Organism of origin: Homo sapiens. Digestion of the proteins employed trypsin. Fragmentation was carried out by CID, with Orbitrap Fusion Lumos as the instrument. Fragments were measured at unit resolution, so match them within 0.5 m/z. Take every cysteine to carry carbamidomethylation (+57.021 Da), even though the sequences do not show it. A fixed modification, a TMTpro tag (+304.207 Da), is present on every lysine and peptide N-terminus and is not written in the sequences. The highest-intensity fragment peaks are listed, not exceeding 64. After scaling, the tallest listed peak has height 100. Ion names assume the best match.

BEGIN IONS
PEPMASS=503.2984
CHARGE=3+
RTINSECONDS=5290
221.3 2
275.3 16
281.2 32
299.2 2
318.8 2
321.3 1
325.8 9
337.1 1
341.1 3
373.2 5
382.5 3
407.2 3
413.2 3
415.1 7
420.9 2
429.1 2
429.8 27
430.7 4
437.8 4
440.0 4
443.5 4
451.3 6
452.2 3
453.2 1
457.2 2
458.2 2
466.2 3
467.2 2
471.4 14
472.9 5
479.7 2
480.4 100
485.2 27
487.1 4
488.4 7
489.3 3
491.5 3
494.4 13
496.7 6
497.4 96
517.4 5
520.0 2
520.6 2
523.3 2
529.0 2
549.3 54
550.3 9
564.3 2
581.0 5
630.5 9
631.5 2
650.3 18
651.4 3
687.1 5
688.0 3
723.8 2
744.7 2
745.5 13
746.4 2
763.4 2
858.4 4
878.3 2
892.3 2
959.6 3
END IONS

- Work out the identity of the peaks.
  549.3  y4
275.3  y4++
650.3  y5 +T
325.8  y5++
763.4  y6 +L
440.0  y7++ +D
517.4  b2 +VI
630.5  b3 +L
745.5  b4 +D
429.8  b5++ +L
959.6  b6 +T
480.4  b6++
529.0  b7++ +P
471.4  b6-H2O++
497.4  prec-H2O+++
550.3  y4 isotope
631.5  b3 isotope
651.4  y5 isotope
746.4  b4 isotope

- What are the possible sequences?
  VILDLTPNYR
Conf.: high, 99%